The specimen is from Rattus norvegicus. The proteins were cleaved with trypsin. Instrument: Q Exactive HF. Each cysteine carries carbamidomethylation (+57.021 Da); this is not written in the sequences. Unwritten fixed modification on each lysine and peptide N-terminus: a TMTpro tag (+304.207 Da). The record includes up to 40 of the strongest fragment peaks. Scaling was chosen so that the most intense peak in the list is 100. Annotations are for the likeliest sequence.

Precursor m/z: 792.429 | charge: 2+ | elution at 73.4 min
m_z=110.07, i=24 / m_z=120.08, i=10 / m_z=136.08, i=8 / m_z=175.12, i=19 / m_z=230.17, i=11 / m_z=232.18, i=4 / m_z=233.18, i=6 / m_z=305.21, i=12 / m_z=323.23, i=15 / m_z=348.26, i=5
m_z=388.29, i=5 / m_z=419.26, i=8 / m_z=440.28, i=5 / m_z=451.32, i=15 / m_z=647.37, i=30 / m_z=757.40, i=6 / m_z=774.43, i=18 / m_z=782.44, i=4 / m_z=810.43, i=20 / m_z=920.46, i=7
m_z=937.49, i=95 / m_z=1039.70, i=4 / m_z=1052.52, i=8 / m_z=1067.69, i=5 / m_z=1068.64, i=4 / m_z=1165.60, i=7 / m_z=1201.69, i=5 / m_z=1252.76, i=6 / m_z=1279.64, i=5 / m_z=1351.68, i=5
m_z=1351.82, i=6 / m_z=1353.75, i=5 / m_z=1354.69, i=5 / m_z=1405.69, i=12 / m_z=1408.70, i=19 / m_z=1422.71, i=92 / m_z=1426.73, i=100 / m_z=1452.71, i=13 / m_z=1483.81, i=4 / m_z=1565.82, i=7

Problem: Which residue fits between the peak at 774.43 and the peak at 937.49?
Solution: The gap equals 163.06 and corresponds to tyrosine (Y), which has a residue mass of 163.06.

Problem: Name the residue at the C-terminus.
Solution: Arginine [R].

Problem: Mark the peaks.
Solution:
m/z 120.08: immonium F
m/z 136.08: immonium Y
m/z 175.12: y1
m/z 305.21: cleaved tag
m/z 419.26: b1
m/z 647.37: b3
m/z 757.40: y7-NH3
m/z 774.43: y7
m/z 782.44: a4
m/z 810.43: b4
m/z 920.46: y8-NH3
m/z 937.49: y8
m/z 1052.52: y9
m/z 1165.60: y10

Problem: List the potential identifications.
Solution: NLDYPFGNALR [0.99]